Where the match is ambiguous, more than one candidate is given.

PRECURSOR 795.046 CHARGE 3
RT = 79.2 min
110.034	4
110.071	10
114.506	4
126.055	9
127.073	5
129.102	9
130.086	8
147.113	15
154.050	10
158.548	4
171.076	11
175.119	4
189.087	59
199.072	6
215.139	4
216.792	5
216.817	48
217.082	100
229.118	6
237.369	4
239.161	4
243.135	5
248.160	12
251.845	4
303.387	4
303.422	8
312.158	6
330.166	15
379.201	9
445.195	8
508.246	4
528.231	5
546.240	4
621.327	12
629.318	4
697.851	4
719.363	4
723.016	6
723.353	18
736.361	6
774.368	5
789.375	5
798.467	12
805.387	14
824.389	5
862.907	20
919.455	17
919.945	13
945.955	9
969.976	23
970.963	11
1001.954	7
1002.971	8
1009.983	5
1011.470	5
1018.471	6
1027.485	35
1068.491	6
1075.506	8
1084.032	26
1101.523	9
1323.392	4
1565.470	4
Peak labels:
147.113,y1
248.160,y2
379.201,y3
508.246,y4
621.327,y5
736.361,y6
1101.523,y9
629.318,y10^2
697.851,y11^2
805.387,y13^2
862.907,y14^2
919.455,y15^2
969.976,y16^2
1027.485,y17^2
1084.032,y18^2
723.016,y18^3
217.082,b2
330.166,b3
445.195,b4
546.240,b5
824.389,b14^2
1002.971,b17^2
1068.491,b18^2
129.102,y1-H2O
130.086,y1-NH3
1018.471,y17-H2O^2
1075.506,y18-NH3^2
199.072,b2-H2O
312.158,b3-H2O
528.231,b5-H2O
189.087,a2
789.375,prec-NH3^3
215.139,internal-TI
229.118,internal-LD
243.135,internal-EL
110.071,immonium H
Candidate sequences:
  SELDTIDSQHRVHEDIEMTK (0.99)
Mods: none
Calculated mass: 2382.1122 Da
Explained intensity: 69%
Bond coverage: 15 of 19
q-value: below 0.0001
Protein: Excitatory amino acid transporter 2 (SLC1A2, P43004)
Location: 499-518
Species: Homo sapiens
Neutral mass: 2382.116 Da

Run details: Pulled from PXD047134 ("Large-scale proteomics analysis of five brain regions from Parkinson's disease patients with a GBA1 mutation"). Source organism: Homo sapiens. Sample details: material: brain tissue; clinical group: idiopathic Parkinson's disease. The sample was digested using trypsin. MS/MS on Q Exactive HF, fragmentation by HCD.